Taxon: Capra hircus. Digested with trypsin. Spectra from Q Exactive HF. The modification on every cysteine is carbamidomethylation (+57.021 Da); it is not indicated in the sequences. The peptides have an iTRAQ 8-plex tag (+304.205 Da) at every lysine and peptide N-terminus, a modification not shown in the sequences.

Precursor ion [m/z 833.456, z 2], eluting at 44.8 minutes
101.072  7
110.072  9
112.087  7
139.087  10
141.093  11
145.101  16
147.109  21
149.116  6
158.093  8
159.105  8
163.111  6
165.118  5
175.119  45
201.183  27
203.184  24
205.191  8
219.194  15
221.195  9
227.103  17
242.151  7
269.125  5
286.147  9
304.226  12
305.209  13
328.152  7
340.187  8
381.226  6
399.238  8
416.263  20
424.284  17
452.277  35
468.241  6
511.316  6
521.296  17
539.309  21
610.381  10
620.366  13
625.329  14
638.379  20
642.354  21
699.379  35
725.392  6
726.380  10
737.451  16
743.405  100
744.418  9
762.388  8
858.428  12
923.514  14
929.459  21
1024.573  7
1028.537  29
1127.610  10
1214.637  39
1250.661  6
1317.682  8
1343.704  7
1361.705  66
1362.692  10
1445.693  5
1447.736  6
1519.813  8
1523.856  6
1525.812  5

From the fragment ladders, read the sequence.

Precursor m/z 833.456 at 2+ works out to 1664.897 Da neutral mass.

y series, C-terminal end first, starting from the mass of water plus a proton (19.018):
y1 175.119: +156.101 = R
y3 416.263: +241.144 = a gap, perhaps L/I + Q
y5 642.354: +226.091 = a gap, perhaps E + P
y6 743.405: +101.051 = T
y7 858.428: +115.023 = D
y8 929.459: +71.031 = A
y9 1028.537: +99.078 = V
y10 1127.610: +99.073 = V
y11 1214.637: +87.027 = S
Remainder from the last y ion to MH+: 451.27 = F with the terminal +304.21

b ladder, starting at 1.007 for a proton, read from the N-terminus:
b1 452.277: +451.270 = F with the terminal +304.21
b2 539.309: +87.032 = S
b3 638.379: +99.070 = V
b4 737.451: +99.072 = V
b? 923.514: +186.063 = a gap, perhaps W, or A + D, or E + G
b? 1024.573: +101.059 = T
b? 1250.661: +226.088 = a gap, perhaps E + P
From the end of the b ladder to the whole peptide (MH+, less water): 397.23 = an unread stretch

These singly charged ions give only part of the sequence: FSVVADT{226.088}{241.144}R.

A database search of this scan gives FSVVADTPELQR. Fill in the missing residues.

226.088 Da is PE, whose residues add up to 226.095.
241.144 Da is LQ, whose residues add up to 241.143.
Peptide mass: 1664.904 Da (calculated).

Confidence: 99%
Ions assigned:
m/z 101.072: imm(Q)
m/z 112.087: imm(R-NH3)
m/z 158.093: y1-NH3
m/z 175.119: y1
m/z 227.103: PE internal
m/z 242.151: LQ internal
m/z 286.147: y2-NH3
m/z 328.152: TPE internal
m/z 340.187: PEL internal
m/z 399.238: y3-NH3
m/z 416.263: y3
m/z 424.284: a1
m/z 452.277: b1
m/z 468.241: PELQ internal
m/z 511.316: a2
m/z 521.296: b2-H2O
m/z 539.309: b2
m/z 610.381: a3
m/z 620.366: b3-H2O
m/z 625.329: y5-NH3
m/z 638.379: b3
m/z 642.354: y5
m/z 725.392: y6-H2O
m/z 726.380: y6-NH3
m/z 737.451: b4
m/z 743.405: y6
m/z 858.428: y7
m/z 923.514: b6
m/z 929.459: y8
m/z 1024.573: b7
m/z 1028.537: y9
m/z 1127.610: y10
m/z 1214.637: y11
m/z 1250.661: b9